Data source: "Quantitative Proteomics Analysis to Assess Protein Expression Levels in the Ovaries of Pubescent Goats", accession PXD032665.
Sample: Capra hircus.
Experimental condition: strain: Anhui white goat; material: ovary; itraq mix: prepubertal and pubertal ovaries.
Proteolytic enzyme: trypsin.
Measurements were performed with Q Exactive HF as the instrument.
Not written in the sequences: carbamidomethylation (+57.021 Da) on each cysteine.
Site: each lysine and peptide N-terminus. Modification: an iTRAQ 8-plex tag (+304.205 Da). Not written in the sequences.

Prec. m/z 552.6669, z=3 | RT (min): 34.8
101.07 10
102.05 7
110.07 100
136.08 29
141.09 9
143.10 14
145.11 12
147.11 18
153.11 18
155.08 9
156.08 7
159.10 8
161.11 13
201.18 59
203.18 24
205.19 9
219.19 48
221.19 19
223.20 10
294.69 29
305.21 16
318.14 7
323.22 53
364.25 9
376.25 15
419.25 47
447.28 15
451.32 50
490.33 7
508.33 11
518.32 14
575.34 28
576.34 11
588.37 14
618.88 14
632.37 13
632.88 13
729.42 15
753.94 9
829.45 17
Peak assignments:
- y(1) +K, 451.32
- b(1) +A, 376.25
- b(2) +A, 447.28
- b(3) +Q, 575.34
- b(5) +PG, 729.42
- y(9)-NH3²⁺, 632.37
- Imm-Q, 101.07
- Imm-Y, 136.08
- whole tag, 305.21
Proposed peptide: AAQPGYLVTK [0.98]
Mods: only the fixed ones | Formula: C62[13C]14H126N18[15N]2O20 | Calculated mass: 1654.9868 Da | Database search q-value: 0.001 | Observed mass: 1654.979 Da